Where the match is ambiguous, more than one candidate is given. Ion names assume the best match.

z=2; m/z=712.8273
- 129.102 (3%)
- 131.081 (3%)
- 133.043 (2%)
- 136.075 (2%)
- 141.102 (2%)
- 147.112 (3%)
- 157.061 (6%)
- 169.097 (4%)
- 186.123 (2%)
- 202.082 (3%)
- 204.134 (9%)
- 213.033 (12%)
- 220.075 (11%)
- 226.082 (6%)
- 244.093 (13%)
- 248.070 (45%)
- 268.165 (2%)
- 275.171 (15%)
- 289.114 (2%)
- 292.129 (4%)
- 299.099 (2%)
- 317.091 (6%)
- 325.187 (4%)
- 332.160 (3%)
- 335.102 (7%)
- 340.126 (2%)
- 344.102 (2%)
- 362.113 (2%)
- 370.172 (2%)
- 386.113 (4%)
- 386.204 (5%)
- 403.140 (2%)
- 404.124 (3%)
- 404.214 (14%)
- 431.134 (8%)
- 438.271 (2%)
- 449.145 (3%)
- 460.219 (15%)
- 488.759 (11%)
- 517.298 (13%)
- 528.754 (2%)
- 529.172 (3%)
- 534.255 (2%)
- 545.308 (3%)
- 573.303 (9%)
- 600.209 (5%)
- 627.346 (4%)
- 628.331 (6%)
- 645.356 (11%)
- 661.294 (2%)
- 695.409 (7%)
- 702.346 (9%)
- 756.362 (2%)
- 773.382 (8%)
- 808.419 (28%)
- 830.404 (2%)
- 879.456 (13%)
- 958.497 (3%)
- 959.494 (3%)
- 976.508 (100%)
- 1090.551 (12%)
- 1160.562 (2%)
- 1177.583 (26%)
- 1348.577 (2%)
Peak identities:
y1: 147.11
y2: 204.13
y3: 275.17
y4: 404.21
y5: 517.30
y6: 645.36
y7: 808.42
y8: 879.46
y9: 976.51
y9++: 488.76
y10: 1090.55
y11: 1177.58
b2: 248.07
b3: 335.10
b4: 449.15
y1-H2O: 129.10
y2-H2O: 186.12
y4-H2O: 386.20
y6-H2O: 627.35
y6-NH3: 628.33
y9-H2O: 958.50
y11-NH3: 1160.56
b3-H2O: 317.09
b4-H2O: 431.13
b5-NH3: 529.17
b6-NH3: 600.21
a2: 220.08
PA-CO internal: 141.10
PA internal: 169.10
SN internal: 202.08
YQ internal: 292.13
PAY internal: 332.16
C[Carbamidomethyl]SN-H2O internal: 344.10
C[Carbamidomethyl]SN internal: 362.11
SNPA internal: 370.17
PAYQ internal: 460.22
YQIE internal: 534.26
PAYQI internal: 573.30
PAYQIE internal: 702.35
immonium C(cam): 133.04
immonium Y: 136.08
y9-H2O 13C: 959.49
Top hit: SC[Carbamidomethyl]SNPAYQIEAGK
Certainty: 0.99
PTMs: carbamidomethylation on C2 | Formula: C59H93N17O22S | Matched intensity: 83% | Protein match: GDP-mannose 4,6-dehydratase (gmd, A5FN45) | Position in protein: 288-300 | Observed mass: 1423.640 Da

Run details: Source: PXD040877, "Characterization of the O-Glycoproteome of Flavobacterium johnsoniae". Taxonomy: Flavobacterium johnsoniae UW101. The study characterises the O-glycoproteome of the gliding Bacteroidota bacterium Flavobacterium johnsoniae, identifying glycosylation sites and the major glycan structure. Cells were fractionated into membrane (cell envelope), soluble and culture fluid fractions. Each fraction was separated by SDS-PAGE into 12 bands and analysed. Sample conditions: strain: UW101; extract: SDS-PAGE gel bands, trypsin digest. The protease used was trypsin. Source instrument: Orbitrap Fusion Lumos.